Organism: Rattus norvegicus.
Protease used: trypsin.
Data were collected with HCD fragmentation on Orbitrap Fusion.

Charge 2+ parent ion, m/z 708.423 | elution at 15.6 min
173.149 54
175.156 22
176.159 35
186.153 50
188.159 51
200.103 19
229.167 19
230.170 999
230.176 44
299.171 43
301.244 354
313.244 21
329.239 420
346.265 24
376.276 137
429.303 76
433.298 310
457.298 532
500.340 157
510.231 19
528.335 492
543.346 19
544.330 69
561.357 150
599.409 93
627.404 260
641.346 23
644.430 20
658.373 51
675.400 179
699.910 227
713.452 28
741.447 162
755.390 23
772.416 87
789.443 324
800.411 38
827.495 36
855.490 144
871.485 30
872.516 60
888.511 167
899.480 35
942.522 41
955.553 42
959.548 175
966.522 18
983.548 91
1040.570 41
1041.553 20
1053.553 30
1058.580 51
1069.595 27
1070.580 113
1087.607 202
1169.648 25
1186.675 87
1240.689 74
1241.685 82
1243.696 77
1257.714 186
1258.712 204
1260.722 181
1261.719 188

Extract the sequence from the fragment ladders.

Precursor (2+) at m/z 708.423: neutral mass 1414.831 Da.

y ladder (C-terminus first), start = water + proton (19.018):
y1 376.276: +357.258 = K(+229.16)
y2 433.298: +57.022 = G
y3 561.357: +128.059 = Q
y4 675.400: +114.043 = N
y5 789.443: +114.043 = N
y6 888.511: +99.068 = V
y7 959.548: +71.037 = A
y8 1087.607: +128.059 = Q
The last y ion falls 328.23 short of MH+, which corresponds to V with the terminal +229.16

The b ions, taken from the N-terminus, build up from a proton (1.007):
b1 329.239: +328.232 = V with the terminal +229.16
b2 457.298: +128.059 = Q
b3 528.335: +71.037 = A
b4 627.404: +99.069 = V
b5 741.447: +114.043 = N
b6 855.490: +114.043 = N
b7 983.548: +128.058 = Q
b8 1040.570: +57.022 = G
Going from the last b ion to the whole peptide (MH+ minus water): 357.26 = K(+229.16)

This spectrum was matched to [TMT6plex]-VQAVNNQGK[TMT6plex], which has a computed mass of 1414.830 Da.

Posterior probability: 99%
Fragment ions:
mz,ion
230.17,tag ion
457.30,b2
528.34,b3
329.24,b1
301.24,a1
789.44,y5
433.30,y2
627.40,b4
699.91,precursor-NH3²⁺
1087.61,y8
675.40,y4
959.55,y7
888.51,y6
741.45,b5
500.34,a3
561.36,y3
855.49,b6
376.28,y1
1070.58,y8-NH3
599.41,a4
983.55,b7
772.42,y5-NH3
429.30,a2
544.33,y3-NH3
658.37,y4-NH3
299.17,QAV internal
955.55,a7
942.52,y7-NH3
1040.57,b8
827.50,a6
871.49,y6-NH3
713.45,a5
543.35,y3-H2O
200.10,QA internal
966.52,b7-NH3